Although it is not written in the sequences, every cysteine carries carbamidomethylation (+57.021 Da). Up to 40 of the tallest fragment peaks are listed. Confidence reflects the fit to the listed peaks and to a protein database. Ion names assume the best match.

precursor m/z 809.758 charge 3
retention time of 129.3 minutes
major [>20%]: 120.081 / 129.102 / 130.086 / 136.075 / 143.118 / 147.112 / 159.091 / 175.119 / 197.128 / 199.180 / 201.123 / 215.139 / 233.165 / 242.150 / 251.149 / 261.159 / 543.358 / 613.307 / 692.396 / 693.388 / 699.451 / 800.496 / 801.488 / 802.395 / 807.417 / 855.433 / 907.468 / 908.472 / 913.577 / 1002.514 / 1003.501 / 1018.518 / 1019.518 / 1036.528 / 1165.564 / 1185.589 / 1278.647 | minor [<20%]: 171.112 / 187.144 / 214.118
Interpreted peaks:
m/z 147.112: y1
m/z 692.396: y6
m/z 807.417: y7
m/z 908.472: y8
m/z 1036.528: y9
m/z 855.433: b7
m/z 1165.564: b9
m/z 1278.647: b10
m/z 129.102: y1-H2O
m/z 130.086: y1-NH3
m/z 201.123: y2-NH3
m/z 1018.518: y9-H2O
m/z 215.139: a2
m/z 233.165: internal-LF-CO
m/z 242.150: internal-LQ
m/z 251.149: internal-HL
m/z 261.159: internal-LF
m/z 120.081: imm. F
m/z 136.075: imm. Y
ID: LEAYQHLFYLLQTN(deam)PTYLAK 0.90
Modified residues: deamidation on N14
Monoisotopic mass: 2426.2522 Da
Intensity explained: 58%
Cleavages seen: 8 of 19
Protein's organism: Homo sapiens
Precursor neutral mass: 2426.252 Da

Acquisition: The sample derives from Homo sapiens. Sample details: run type: fraction series; strain: HEK293; material: cells; dose: 1 mg peptide; fraction: 04. Digestion was done with trypsin. Peptides were fragmented with HCD.